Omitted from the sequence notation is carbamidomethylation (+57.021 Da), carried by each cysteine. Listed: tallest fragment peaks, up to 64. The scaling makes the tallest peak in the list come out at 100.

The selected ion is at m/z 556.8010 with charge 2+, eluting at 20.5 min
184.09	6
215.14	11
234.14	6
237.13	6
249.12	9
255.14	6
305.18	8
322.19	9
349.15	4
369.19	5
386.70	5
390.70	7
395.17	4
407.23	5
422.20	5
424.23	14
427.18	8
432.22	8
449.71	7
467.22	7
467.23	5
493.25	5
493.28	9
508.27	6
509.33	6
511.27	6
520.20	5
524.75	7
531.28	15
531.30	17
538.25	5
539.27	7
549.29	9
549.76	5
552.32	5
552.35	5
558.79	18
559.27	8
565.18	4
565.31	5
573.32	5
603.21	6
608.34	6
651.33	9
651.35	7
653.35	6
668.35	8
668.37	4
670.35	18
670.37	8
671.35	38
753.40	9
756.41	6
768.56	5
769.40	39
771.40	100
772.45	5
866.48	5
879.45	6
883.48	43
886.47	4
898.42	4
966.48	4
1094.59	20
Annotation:
ion	m/z
y2 +SK	234.14
y3 +A	305.18
y6 +DIH	670.35
y7 +T	771.40
b6	671.35
b8 +HA	879.45
b9 +S	966.48
y4-H2O	424.23
y7-H2O	753.40
y8-H2O	866.48
b6-H2O	653.35
int. IHA	322.19
Match: EVITDIHASK - 99%
Modifications: none | Molecular formula: C48H81N13O17 | Calculated monoisotopic mass: 1111.5873 Da | Precursor mass error: +0.1 ppm | Matched intensity: 34% | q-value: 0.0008 | Precursor neutral mass: 1111.587 Da | Order not fixed by the main ion series: E1-I3, D5-I6

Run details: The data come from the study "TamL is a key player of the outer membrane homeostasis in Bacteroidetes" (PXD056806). Derived from Flavobacterium johnsoniae. Sample details: medium: CYE medium. Protease used: trypsin. For these measurements the instrument was timsTOF Pro.